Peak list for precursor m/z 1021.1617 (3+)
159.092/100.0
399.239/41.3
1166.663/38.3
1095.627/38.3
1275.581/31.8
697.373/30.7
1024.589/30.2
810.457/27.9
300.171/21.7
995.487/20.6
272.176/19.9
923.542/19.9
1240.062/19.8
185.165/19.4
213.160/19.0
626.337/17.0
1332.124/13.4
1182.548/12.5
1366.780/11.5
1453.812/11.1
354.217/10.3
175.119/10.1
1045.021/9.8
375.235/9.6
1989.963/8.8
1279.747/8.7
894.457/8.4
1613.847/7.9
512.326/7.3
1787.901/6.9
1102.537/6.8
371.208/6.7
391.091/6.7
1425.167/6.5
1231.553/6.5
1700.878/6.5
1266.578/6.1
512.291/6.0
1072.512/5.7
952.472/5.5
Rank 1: VLWLADC[+57.0215]DVSDSSC[+57.0215]SSLAATLLANHSLR (0.99)
Modified residues: carbamidomethylation on C7 and carbamidomethylation on C14
Chemical formula: C129H209N37O45S2
Theoretical neutral mass: 3060.4645 Da
Intensity explained: 98%
Protein match: Ribonuclease inhibitor (RNH1, P13489)
Protein positions: 374-401
Organism: Homo sapiens
Measured neutral mass: 3060.463 Da
Residues whose order the peaks leave open: V1-L2, S10-D11, S26-L27
What each peak is: 175.119 (y1) | 375.235 (y3) | 512.291 (y4) | 626.337 (y5) | 697.373 (y6) | 810.457 (y7) | 923.542 (y8) | 1024.589 (y9) | 1095.627 (y10) | 1166.663 (y11) | 1279.747 (y12) | 1366.780 (y13) | 1453.812 (y14) | 1613.847 (y15) | 1700.878 (y16) | 1787.901 (y17) | 894.457 (y17 2+) | 1989.963 (y19) | 995.487 (y19 2+) | 1045.021 (y20 2+) | 1102.537 (y21 2+) | 1182.548 (y22 2+) | 1240.062 (y23 2+) | 1275.581 (y24 2+) | 1332.124 (y25 2+) | 1425.167 (y26 2+) | 213.160 (b2) | 399.239 (b3) | 512.326 (b4) | 1072.512 (b9) | 1231.553 (y23-NH3 2+) | 1266.578 (y24-H2O 2+) | 185.165 (a2) | 272.176 (internal LW-CO) | 300.171 (internal LW) | 371.208 (internal WLA) | 391.091 (internal DC[+57.0215]D) | 159.092 (imm. W)

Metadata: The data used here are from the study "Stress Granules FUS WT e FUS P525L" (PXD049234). The analysed material came from Homo sapiens. The study characterises the protein content of stress granules in a neural human cell model carrying wild-type FUS or the ALS-linked FUS P525L mutant. Stress granules induced by arsenite were immunoprecipitated through GFP-tagged G3BP1, with beads-only controls, in triplicate. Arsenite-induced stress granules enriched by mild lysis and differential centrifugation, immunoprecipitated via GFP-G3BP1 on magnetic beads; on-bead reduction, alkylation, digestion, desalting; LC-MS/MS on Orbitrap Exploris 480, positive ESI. Recorded for this sample: material: stress granule immunoprecipitate; genotype: FUS P525L; treatment: anti-GFP pull-down (GFP-G3BP1); stress: sodium arsenite 0.5 mM. Proteins were cut into peptides with trypsin. Spectra were acquired by HCD fragmentation; the instrument was Orbitrap Exploris 480.